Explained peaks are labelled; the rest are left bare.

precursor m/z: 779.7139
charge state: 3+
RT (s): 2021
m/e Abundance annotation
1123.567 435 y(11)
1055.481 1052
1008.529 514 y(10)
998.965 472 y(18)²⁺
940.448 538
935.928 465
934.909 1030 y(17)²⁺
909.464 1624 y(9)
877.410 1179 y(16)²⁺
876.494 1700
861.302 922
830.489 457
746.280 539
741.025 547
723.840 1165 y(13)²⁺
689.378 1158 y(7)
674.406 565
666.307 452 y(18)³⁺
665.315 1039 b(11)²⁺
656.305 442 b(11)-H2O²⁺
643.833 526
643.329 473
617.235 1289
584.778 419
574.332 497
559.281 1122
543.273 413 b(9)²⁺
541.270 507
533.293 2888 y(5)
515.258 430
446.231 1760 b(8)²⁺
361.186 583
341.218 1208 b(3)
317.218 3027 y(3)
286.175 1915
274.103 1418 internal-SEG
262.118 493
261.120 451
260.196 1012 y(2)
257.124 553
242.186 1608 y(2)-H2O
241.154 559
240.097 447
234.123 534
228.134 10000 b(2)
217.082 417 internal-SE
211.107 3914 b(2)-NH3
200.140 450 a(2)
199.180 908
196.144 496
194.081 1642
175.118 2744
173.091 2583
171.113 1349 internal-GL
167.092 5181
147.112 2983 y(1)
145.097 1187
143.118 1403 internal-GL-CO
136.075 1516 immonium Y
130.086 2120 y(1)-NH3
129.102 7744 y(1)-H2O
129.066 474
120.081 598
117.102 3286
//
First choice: VQLKDGSYH[Carbamidomethyl]EDVGYGVSEGLK
Estimated confidence: 85%
Modifications: carbamidomethylation on H9; Elemental formula: C102H157N27O36; Precursor mass error: -3.7 ppm; Intensity explained: 60%; Cleavages seen: 14 of 20; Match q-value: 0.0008; Neutral mass: 2336.120 Da; Order taken from the database: V1-Q2, G6-Y8, G13-Y14, G15-V16, S17-E18

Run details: Derived from Homo sapiens. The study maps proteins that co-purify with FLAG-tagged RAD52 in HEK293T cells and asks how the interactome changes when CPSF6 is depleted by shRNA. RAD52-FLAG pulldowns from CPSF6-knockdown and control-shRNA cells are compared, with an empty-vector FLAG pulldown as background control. Cells lysed in HEPES/Triton buffer, anti-FLAG M2 agarose immunoprecipitation, SDS elution, short SDS-PAGE run, in-gel trypsin digestion, nanoLC-MS/MS on Q Exactive. Experimental condition: strain: HEK293T; material: cells; treatment: RAD52-FLAG bait; extract: anti-FLAG immunoprecipitation. The sample was digested using trypsin. Mass spectrometer Q Exactive, fragmentation HCD.